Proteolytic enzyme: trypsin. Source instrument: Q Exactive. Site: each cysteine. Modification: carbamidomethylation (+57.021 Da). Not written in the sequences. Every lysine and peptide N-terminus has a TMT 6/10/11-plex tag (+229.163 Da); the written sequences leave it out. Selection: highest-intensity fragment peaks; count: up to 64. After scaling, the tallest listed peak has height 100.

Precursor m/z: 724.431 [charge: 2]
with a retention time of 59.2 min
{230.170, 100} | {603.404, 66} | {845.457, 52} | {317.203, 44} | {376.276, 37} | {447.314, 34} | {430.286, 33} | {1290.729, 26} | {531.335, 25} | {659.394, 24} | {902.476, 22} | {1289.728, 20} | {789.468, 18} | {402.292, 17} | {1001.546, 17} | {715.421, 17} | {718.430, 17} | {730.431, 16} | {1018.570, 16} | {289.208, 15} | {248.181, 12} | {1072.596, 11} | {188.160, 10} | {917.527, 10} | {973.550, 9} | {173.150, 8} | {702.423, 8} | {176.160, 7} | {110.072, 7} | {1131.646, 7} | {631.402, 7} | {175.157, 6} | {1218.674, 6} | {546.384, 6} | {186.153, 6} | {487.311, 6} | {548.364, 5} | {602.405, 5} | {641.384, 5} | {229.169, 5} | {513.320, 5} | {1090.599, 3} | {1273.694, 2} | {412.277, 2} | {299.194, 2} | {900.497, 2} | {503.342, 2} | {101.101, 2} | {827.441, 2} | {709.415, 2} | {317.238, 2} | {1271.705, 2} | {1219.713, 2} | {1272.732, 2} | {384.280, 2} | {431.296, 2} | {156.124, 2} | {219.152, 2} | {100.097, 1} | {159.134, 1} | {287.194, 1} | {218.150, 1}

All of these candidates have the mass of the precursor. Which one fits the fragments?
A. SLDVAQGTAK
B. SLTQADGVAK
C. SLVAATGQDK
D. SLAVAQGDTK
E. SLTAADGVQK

The answer is B, SLTQADGVAK. b and y ions matched to peaks: 11 for A, 16 for B, 6 for C, 6 for D and 10 for E.

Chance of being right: 0.99
Peak identities:
230.170 tag ion
289.208 a1
317.203 b1
376.276 y1
402.292 a2
412.277 b2-H2O
430.286 b2
447.314 y2
503.342 a3
513.320 b3-H2O
531.335 b3
546.384 y3
603.404 y4
631.402 a4
641.384 b4-H2O
659.394 b4
715.421 precursor-H2O^2
718.430 y5
730.431 b5
789.468 y6
827.441 b6-H2O
845.457 b6
900.497 y7-NH3
902.476 b7
917.527 y7
973.550 a8
1001.546 b8
1018.570 y8